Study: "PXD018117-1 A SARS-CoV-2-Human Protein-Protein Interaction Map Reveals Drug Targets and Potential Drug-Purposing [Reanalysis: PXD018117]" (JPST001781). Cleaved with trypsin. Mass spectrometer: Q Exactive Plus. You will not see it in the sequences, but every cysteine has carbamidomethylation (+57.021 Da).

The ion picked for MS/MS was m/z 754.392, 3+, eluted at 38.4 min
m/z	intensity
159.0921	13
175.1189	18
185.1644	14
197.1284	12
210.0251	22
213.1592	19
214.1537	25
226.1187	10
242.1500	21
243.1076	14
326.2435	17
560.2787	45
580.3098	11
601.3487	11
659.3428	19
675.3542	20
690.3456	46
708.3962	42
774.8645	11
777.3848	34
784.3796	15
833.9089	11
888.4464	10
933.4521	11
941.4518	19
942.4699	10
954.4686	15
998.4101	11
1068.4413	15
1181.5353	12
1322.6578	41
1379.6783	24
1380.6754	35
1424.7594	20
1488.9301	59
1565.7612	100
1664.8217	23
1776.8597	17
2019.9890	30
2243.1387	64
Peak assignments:
175.1189  y1 +R
675.3542  y5
941.4518  y7 +EH
1322.6578  y11
1379.6783  y12 +G
690.3456  y12++
1565.7612  y13 +W
1664.8217  y14 +V
2019.9890  y17 +LNQ
242.1500  b2 +QL
774.8645  y13-NH3++
888.4464  y15-NH3++
580.3098  b5-NH3
214.1537  a2
243.1076  int(NQ)
159.0921  W immonium
1380.6754  y12 13C
ID: QLLNQVWGPNAVEHSHYLR, 90%
Calculated monoisotopic mass: 2260.1501 Da
Intensity explained: 48%
Backbone bonds with an ion: 8 of 18